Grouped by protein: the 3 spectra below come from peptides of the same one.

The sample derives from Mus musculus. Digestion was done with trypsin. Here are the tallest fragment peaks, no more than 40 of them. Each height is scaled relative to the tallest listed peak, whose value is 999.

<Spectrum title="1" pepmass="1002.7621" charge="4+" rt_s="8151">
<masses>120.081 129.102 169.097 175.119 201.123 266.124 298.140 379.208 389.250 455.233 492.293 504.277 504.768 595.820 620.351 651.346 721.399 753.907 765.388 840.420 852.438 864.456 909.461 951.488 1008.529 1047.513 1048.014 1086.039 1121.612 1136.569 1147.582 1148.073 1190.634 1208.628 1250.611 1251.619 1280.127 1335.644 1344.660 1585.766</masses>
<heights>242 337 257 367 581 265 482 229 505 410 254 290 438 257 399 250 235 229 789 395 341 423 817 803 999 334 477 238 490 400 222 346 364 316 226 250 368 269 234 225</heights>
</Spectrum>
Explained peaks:
175.119 y1 +R
389.250 y3 +TI
504.277 y4 +D
651.346 y5 +F
765.388 y6 +N
864.456 y7 +V
951.488 y8 +S
1136.569 y10 +GQ
1250.611 y11 +N
1585.766 y14 +FST
1086.039 y20(2+)
1251.619 y23(2+) +SML
1280.127 y24(2+) +G
266.124 b2 +HQ
379.208 b3 +I
492.293 b4 +L
620.351 b5 +Q
721.399 b6 +T
852.438 b7 +M
909.461 b8 +G
455.233 b8(2+)
1008.529 b9 +V
504.768 b9(2+)
1121.612 b10 +L
753.907 b14(2+)
1335.644 y25-NH3(2+)
1190.634 b11-H2O
595.820 b11-H2O(2+)
201.123 int LS
120.081 imm F
Rank 1: HQILQTMGVLSLQGSMLSVGDKVFSTNGQSVNFDTIR (prob. 99%)

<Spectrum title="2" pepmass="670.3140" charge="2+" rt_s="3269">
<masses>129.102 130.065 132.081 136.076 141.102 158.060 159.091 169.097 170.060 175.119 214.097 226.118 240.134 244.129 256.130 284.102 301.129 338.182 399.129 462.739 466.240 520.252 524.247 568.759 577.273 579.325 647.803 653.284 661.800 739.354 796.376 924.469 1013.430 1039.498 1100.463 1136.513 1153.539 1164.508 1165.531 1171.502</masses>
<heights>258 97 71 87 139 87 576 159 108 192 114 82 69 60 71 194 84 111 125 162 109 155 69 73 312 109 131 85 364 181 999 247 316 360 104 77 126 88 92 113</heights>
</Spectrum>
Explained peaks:
175.119 y1 +R
338.182 y2 +Y
466.240 y3 +Q
579.325 y4 +L
739.354 y5 +C[+57.0215]
796.376 y6 +G
924.469 y7 +K
462.739 y7(2+)
1039.498 y8 +D
520.252 y8(2+)
1153.539 y9 +N
577.273 y9(2+)
301.129 b2 +WN
1136.513 y9-NH3
568.759 y9-NH3(2+)
284.102 b2-NH3
399.129 b3-NH3
661.800 precursor-NH3(2+)
244.129 int DK
136.076 imm Y
159.091 imm W
Rank 1: WNDKGC[+57.0215]LQYR (prob. 99%)

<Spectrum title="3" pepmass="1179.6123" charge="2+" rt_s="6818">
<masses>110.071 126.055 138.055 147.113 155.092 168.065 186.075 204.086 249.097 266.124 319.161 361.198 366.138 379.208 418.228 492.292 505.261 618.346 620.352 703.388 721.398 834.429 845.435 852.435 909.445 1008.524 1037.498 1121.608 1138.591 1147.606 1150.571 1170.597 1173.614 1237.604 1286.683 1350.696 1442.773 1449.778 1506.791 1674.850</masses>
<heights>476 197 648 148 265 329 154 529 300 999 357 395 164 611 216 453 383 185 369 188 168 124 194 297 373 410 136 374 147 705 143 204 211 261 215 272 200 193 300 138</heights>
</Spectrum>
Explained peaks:
147.113 y1 +K
319.161 y3 +GD
418.228 y4 +V
505.261 y5 +S
618.346 y6 +L
1037.498 y10
1150.571 y11 +L
1237.604 y12 +S
1350.696 y13 +L
266.124 b2 +HQ
379.208 b3 +I
492.292 b4 +L
620.352 b5 +Q
721.398 b6 +T
852.435 b7 +M
1008.524 b9 +GV
1121.608 b10 +L
1449.778 b13 +SLQ
1506.791 b14 +G
845.435 y9-CH4SO
1173.614 y12-CH4SO
1286.683 y13-CH4SO
1442.773 y15-CH4SO
249.097 b2-NH3
361.198 b3-H2O
703.388 b6-H2O
834.429 b7-H2O
1147.606 precursor-CH4SO(2+)
1170.597 precursor-H2O(2+)
110.071 imm H
Rank 1: HQILQTMGVLSLQGSM[+15.9949]LSVGDK (prob. 99%)

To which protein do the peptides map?
Pulmonary surfactant-associated protein A (Sftpa1, P35242).

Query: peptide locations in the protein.
HQILQTMGVLSLQGSMLSVGDK (116-137), HQILQTMGVLSLQGSMLSVGDKVFSTNGQSVNFDTIR (116-152), WNDKGCLQYR (233-242).

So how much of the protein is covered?
Coverage 19% (47/248 residues).